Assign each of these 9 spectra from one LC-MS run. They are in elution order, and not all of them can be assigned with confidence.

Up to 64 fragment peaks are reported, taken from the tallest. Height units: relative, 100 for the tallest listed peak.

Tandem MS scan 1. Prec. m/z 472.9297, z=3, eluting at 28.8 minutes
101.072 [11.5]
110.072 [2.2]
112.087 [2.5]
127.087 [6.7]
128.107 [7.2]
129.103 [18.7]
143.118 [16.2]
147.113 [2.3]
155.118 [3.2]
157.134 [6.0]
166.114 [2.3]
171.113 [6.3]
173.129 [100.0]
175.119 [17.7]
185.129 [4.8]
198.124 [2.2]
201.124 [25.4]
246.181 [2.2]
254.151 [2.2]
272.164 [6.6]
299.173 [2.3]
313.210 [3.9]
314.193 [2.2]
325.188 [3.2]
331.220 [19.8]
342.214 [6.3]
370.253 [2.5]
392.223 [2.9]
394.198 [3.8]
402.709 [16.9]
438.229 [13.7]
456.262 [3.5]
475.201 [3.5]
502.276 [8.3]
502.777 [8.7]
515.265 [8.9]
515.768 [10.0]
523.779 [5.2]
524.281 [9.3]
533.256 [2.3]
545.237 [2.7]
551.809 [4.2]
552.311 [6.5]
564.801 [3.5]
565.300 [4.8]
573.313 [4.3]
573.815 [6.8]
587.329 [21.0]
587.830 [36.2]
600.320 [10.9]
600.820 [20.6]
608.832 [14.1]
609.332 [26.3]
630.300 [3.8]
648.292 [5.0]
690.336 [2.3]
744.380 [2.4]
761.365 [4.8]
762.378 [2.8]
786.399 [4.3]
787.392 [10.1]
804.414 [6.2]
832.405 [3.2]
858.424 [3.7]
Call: TVAVK(carb)APGFGDRR (0.90)
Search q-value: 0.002
Matched peaks: 173.129: a2 | 201.124: b2 | 331.220: y2 | 175.119: y1 | 402.709: y7++ | 143.118: VA-CO internal | 608.832: y11++ | 438.229: y8++ | 600.320: y11-NH3++ | 787.392: y7-NH3 | 515.768: y9-NH3++ iso1 | 515.265: y9-NH3++ | 272.164: b3 | 171.113: VA internal | 342.214: AVK(carb) internal | 804.414: y7 | 523.779: y9++ | 565.300: y10-NH3++ iso1 | 573.313: y10++ | 786.399: y7-H2O | 313.210: y2-H2O | 630.300: PGFGDR internal | 394.198: y7-NH3++ | 858.424: y8-NH3 | 564.801: y10-NH3++ | 112.087: R-NH3 immonium | 166.114: y2++ | 690.336: y6-NH3 | 254.151: b3-H2O | 314.193: y2-NH3

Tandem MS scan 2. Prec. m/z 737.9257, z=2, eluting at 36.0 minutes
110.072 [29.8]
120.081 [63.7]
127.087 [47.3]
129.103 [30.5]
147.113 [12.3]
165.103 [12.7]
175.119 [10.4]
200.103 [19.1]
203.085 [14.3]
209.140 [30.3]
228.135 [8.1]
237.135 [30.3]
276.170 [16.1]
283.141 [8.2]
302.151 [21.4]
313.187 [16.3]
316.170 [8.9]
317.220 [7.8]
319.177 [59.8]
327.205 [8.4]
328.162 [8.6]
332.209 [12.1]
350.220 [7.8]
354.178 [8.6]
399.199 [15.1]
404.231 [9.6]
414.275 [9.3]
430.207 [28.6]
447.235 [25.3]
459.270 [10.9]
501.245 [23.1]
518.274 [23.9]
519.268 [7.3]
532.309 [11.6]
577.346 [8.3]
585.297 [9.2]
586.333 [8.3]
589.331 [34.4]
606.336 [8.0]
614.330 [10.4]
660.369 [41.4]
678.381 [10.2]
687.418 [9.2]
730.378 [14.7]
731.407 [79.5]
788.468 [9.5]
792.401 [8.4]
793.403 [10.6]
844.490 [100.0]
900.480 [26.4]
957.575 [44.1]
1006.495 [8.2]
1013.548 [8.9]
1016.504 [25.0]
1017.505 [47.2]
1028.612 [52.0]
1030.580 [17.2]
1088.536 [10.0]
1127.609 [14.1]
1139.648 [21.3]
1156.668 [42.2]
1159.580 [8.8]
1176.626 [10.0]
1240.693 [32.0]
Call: FK(carb)QAIIAAGSQAVK (0.90)
Matched peaks: 844.490: y9 | 731.407: y8 | 120.081: F immonium | 319.177: b2 | 1028.612: y11 | 957.575: y10 | 1156.668: y12 | 660.369: y7 | 589.331: y6 | 129.103: y1-H2O | 430.207: b3-NH3 | 447.235: b3 | 518.274: b4 | 501.245: b4-NH3 | 302.151: b2-NH3 | 1139.648: y12-NH3 | 200.103: QA internal | 313.187: QAI internal | 147.113: y1 | 532.309: y5 | 614.330: b5-NH3 | 1013.548: b10-NH3 | 606.336: b12-H2O++ | 317.220: y3

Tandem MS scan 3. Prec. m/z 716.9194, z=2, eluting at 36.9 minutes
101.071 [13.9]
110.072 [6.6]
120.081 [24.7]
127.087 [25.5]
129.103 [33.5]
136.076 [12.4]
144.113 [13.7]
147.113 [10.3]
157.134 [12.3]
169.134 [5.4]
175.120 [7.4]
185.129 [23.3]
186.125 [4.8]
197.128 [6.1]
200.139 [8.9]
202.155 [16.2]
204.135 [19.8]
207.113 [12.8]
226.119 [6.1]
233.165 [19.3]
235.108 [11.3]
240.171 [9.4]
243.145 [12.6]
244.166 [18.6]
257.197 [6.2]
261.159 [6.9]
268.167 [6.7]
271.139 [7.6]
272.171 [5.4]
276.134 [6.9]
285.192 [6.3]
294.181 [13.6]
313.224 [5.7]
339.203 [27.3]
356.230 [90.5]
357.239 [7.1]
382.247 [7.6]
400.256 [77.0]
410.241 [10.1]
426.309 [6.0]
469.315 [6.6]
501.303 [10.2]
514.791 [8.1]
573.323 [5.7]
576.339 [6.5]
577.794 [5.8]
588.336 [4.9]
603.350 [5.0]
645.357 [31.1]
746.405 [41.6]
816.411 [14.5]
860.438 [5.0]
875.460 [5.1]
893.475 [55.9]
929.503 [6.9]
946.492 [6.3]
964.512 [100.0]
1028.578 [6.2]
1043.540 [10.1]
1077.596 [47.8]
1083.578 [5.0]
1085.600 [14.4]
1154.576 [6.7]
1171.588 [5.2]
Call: IAK(carb)IAFTGSTPVGK (0.90)
Matched peaks: 964.512: y10 | 356.230: b3 | 400.256: y4 | 893.475: y9 | 1077.596: y11 | 746.405: y8 | 129.103: y1-H2O | 645.357: y7 | 339.203: b3-NH3 | 120.081: F immonium | 185.129: b2 | 204.135: y2 | 243.145: AK(carb) internal | 157.134: a2 | 147.113: y1 | 501.303: y5 | 382.247: y4-H2O | 469.315: b4 | 285.192: y3-H2O | 197.128: PV internal | 169.134: PV-CO internal | 875.460: y9-H2O | 588.336: y6 | 186.125: y2-H2O

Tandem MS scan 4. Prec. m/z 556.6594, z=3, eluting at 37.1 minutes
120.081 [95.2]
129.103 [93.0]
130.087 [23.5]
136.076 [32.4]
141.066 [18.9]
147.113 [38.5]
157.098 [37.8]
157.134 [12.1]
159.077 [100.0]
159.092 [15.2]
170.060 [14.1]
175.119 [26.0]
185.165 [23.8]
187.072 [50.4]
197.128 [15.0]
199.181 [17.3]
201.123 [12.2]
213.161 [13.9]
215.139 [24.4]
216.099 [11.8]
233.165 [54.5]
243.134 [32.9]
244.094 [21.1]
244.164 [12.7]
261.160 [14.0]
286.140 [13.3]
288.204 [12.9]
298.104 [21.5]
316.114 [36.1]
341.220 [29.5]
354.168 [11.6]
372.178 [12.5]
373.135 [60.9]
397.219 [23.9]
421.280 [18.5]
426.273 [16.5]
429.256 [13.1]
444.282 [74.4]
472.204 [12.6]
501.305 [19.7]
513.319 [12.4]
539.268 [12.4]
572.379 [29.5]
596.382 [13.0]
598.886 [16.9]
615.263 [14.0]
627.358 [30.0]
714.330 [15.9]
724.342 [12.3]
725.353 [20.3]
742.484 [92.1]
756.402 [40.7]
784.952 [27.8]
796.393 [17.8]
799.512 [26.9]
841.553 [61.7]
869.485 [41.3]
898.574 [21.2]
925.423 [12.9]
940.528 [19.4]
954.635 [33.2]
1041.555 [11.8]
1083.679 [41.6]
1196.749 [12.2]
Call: VGEE(cam)IEIVGIKPTVK (0.80); or VGE(cam)EIEIVGIKPTVK (0.10)
The peaks do not settle the modification site.
Matched peaks for the leading candidate: 129.103: a2 | 742.484: y7 | 444.282: y4 | 841.553: y8 | 373.135: GEE(cam) internal | 1083.679: y10 | 147.113: y1 | 157.098: b2 | 954.635: y9 | 572.379: y5 | 784.952: y14++ | 130.087: y1-NH3 | 421.280: y8++ | 598.886: y11++ | 426.273: y4-H2O | 714.330: b6 | 286.140: b3 | 472.204: b4

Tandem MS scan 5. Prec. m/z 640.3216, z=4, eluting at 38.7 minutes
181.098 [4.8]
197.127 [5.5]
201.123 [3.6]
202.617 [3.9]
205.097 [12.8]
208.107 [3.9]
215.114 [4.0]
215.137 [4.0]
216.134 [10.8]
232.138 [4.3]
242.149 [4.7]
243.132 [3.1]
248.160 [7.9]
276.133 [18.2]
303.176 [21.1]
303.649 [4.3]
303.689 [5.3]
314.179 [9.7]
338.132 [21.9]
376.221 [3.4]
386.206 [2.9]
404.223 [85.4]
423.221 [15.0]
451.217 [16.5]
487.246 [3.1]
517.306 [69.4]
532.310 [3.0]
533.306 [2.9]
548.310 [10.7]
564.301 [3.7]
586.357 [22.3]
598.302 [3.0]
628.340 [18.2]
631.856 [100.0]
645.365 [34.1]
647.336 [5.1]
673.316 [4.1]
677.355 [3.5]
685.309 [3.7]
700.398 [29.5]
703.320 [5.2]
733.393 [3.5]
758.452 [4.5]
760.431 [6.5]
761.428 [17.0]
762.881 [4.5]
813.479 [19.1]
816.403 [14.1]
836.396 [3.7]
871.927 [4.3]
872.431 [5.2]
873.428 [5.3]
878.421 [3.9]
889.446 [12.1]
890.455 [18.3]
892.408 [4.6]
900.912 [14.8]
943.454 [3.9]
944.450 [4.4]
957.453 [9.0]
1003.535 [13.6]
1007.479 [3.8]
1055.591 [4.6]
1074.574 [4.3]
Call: SKAEAESLYQSKYE(cam)ELQITAGR (0.45); or SKAEAESLYQSKYEE(cam)LQITAGR (0.15); or SKAEAESLYQSK(cam)YEELQITAGR (0.10)
The peaks do not settle the modification site.
Matched peaks for the leading candidate: 404.223: y4 | 517.306: y5 | 645.365: y6 | 303.176: y3 | 628.340: y6-NH3 | 900.912: b15++ | 816.403: b8 | 216.134: b2 | 314.179: y6-H2O++ | 957.453: b16++ | 197.127: IT-H2O internal | 872.431: y14++ iso1 | 703.320: b7 | 242.149: LQ internal | 892.408: b15-NH3++ | 758.452: y7 | 232.138: y2 | 871.927: y14++ | 215.137: IT internal | 215.114: y2-NH3 | 202.617: y4++ | 685.309: b7-H2O | 836.396: b14++ | 201.123: SL internal | 487.246: b5 | 243.132: EL internal | 386.206: y4-H2O

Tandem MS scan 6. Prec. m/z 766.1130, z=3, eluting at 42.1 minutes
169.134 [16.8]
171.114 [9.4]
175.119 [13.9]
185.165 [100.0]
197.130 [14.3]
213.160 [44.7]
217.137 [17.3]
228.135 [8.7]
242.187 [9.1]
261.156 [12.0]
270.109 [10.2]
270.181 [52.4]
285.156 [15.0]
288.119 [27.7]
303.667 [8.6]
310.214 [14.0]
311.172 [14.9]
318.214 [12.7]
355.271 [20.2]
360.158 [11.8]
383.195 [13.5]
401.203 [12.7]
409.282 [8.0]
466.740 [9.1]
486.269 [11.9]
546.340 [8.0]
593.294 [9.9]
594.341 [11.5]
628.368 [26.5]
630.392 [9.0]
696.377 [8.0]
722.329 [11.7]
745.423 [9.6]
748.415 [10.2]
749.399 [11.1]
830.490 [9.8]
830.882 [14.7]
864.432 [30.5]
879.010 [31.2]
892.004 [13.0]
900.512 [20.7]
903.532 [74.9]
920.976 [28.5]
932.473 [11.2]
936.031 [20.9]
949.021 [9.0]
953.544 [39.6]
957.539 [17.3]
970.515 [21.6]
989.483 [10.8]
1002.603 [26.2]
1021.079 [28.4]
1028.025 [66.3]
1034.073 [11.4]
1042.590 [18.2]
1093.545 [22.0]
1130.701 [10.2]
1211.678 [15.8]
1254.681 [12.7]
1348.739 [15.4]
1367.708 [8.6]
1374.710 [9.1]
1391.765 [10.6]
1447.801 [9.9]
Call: LVGINPVIVHGGGPQIDQALK(carb)K (0.25); or LVGINPVIVHGGGPQIDQALKK(carb) (0.15)
The peaks do not settle the modification site.
Matched peaks for the leading candidate: 185.165: a2 | 270.181: b3 | 213.160: b2 | 900.512: y17++ | 1042.590: y20++ | 957.539: y18++ | 285.156: GIN internal | 311.172: NPV internal | 310.214: PVI internal | 892.004: y17-NH3++ | 1254.681: y12 | 318.214: y2 | 1034.073: y20-NH3++ | 745.423: y6 | 242.187: a3 | 1374.710: y13-NH3 | 630.392: y5 | 949.021: y18-NH3++ | 696.377: y13++ | 409.282: PVIV internal | 546.340: PVIVH internal

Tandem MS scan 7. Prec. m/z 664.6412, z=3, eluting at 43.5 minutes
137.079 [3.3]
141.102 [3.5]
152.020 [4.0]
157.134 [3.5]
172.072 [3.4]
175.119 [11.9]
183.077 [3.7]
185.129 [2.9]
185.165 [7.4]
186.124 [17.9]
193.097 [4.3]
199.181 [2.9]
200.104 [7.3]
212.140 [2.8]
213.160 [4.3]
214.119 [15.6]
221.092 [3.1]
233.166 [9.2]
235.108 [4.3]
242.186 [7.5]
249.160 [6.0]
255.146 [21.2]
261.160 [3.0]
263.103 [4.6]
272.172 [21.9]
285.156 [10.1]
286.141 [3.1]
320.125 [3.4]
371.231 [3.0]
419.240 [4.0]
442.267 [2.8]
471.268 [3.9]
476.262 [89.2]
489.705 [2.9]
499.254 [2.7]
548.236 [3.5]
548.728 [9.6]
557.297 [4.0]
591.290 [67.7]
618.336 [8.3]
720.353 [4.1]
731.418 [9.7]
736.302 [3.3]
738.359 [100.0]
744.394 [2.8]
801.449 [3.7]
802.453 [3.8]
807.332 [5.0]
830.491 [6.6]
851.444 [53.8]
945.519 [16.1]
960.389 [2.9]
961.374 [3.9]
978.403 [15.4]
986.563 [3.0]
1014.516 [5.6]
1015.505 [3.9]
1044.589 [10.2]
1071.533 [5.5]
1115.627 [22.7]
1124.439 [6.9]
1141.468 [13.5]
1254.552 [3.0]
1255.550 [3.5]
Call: LKESDC(cam)AN(deam)GYLFDGFPR as its M+2 isotope (0.90)
From protein: Adenylate kinase (adk, A0AA88Z8J3)
Position in protein: 72-88
Matched peaks: 738.359: y6 | 476.262: y4 | 591.290: y5 | 851.444: y7 | 272.172: y2 | 255.146: y2-NH3 | 175.119: y1 | 233.166: LF-CO internal | 242.186: b2 | 1014.516: y8 | 1071.533: y9 | 263.103: FD internal | 235.108: FD-CO internal | 193.097: GY-CO internal | 720.353: y6-H2O | 419.240: y3 | 320.125: FDG internal | 221.092: GY internal | 261.160: LF internal | 371.231: b3

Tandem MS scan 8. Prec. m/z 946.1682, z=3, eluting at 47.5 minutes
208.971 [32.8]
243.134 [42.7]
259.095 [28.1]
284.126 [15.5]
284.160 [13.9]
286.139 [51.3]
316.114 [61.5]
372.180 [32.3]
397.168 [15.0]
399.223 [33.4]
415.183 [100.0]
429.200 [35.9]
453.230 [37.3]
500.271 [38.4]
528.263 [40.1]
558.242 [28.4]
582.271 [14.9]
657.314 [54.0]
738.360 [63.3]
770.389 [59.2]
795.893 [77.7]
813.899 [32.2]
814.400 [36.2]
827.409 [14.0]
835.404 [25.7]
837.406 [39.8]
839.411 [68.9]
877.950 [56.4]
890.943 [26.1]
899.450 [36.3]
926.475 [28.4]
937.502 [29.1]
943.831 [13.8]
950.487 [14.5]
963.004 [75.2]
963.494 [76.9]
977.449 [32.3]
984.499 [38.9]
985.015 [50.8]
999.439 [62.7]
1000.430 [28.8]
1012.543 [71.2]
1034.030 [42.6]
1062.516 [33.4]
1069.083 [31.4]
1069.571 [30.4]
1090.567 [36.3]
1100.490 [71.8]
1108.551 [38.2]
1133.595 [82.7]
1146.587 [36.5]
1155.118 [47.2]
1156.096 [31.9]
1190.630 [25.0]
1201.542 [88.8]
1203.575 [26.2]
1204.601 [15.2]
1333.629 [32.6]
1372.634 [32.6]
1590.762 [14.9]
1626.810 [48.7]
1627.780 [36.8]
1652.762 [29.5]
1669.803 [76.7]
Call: VGEEIEIVGIKPTVK(carb)TTC(cam)TGVEMFR (0.85)
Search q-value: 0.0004
Matched peaks: 415.183: b4 | 1201.542: y10 | 1669.803: y14 | 1100.490: y9 | 839.411: y7 | 738.360: y6 | 999.439: y8 | 316.114: GEE internal | 770.389: b7 | 657.314: b6 | 286.139: b3 | 1155.118: y20++ | 243.134: EI internal | 1034.030: y18++ | 528.263: b5 | 984.499: y17++ | 500.271: a5 | 453.230: y3 | 1146.587: y20-NH3++ | 1090.567: y19++ | 899.450: y15++ | 429.200: GEEI internal | 399.223: EIVG internal | 1372.634: y11 | 1069.571: b20-H2O++ | 1652.762: y14-NH3 | 926.475: b9 | 259.095: EE internal | 890.943: y15-NH3++ | 835.404: y14++ | 397.168: b4-H2O | 582.271: y4

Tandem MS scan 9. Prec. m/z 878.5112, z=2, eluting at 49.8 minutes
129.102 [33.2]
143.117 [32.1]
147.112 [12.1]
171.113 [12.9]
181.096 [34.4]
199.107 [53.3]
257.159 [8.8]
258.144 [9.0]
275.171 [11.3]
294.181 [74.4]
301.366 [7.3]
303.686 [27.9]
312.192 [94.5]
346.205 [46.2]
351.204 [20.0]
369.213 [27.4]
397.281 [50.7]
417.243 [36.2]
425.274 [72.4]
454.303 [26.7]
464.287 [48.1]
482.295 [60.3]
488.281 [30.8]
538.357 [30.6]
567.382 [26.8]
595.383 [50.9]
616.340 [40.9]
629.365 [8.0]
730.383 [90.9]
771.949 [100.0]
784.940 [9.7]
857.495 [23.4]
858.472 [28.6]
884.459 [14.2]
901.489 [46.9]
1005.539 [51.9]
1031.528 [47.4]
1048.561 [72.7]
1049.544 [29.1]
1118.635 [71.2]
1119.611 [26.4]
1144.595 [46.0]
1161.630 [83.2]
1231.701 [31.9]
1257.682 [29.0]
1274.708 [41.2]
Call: GIPTLILFK(carb)NGAAAAQK (0.90)
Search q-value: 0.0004
From protein: Thioredoxin (BGV66_23190, A0A106WB74)
Position in protein: 75-91
Matched peaks: 312.192: IPT internal | 730.383: y8 | 1161.630: y11 | 294.181: IPT-H2O internal | 1048.561: y10 | 425.274: IPTL internal | 482.295: b5 | 199.107: PT internal | 595.383: b6 | 464.287: b5-H2O | 1031.528: y10-NH3 | 901.489: y9 | 346.205: y3 | 1144.595: y11-NH3 | 1274.708: y12 | 616.340: y7 | 417.243: y4 | 181.096: PT-H2O internal | 129.102: y1-H2O | 143.117: a2 | 488.281: y5 | 538.357: PTLIL internal | 1257.682: y12-NH3 | 369.213: b4 | 567.382: a6 | 454.303: a5 | 351.204: b4-H2O | 884.459: y9-NH3 | 171.113: b2 | 147.112: y1 | 275.171: y2 | 784.940: y15-NH3++ | 258.144: y2-NH3 | 257.159: y2-H2O

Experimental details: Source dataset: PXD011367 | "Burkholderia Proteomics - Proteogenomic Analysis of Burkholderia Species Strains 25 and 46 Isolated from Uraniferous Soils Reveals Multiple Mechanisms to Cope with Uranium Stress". Sample origin: Burkholderia sp. H5.7(2011). Recorded for this sample: strain: SRS-46; genome: SAMN08567954; material: cells; treatment: untreated (no uranium); dose: 0 µM uranium; time: 1 day; medium: 4 M medium with 0.04% yeast extract. Digestion enzyme: trypsin. The instrument used was Q Exactive.